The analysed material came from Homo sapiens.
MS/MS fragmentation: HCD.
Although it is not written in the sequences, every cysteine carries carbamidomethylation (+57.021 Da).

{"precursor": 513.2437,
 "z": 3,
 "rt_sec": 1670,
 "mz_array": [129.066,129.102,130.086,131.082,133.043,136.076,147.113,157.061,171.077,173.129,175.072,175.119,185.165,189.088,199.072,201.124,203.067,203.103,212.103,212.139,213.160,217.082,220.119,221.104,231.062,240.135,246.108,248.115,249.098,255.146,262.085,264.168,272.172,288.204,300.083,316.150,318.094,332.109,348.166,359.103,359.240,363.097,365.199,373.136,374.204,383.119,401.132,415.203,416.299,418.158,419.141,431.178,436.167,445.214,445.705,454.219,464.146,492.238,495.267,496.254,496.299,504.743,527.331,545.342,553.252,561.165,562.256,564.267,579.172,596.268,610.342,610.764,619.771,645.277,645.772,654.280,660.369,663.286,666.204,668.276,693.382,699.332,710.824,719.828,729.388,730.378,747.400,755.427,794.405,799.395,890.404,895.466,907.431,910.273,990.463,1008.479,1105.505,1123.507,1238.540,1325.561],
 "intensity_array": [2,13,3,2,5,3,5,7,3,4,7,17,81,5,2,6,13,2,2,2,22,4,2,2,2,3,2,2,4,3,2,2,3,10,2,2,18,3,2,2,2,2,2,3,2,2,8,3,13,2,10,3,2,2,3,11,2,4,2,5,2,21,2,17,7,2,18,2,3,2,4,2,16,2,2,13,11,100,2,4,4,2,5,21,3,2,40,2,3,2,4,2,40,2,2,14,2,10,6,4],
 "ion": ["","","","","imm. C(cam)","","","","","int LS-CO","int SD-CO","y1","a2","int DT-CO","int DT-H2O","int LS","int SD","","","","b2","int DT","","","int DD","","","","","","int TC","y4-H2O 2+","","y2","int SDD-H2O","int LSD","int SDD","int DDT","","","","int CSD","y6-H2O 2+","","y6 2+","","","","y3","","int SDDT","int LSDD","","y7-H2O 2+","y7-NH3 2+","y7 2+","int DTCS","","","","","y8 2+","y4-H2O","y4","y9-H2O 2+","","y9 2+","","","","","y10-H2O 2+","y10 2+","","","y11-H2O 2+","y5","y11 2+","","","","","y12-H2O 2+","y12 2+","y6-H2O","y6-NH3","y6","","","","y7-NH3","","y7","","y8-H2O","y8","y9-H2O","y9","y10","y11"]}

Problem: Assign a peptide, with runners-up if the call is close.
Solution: VLSDDTCSDEKIR
Estimated confidence: high, 99%

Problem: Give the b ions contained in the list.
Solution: b2.

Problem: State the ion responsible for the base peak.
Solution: The peak at m/z 663.286 belongs to y11 2+, i.e. the last 11 residues (SDDTCSDEKIR), charge 2+.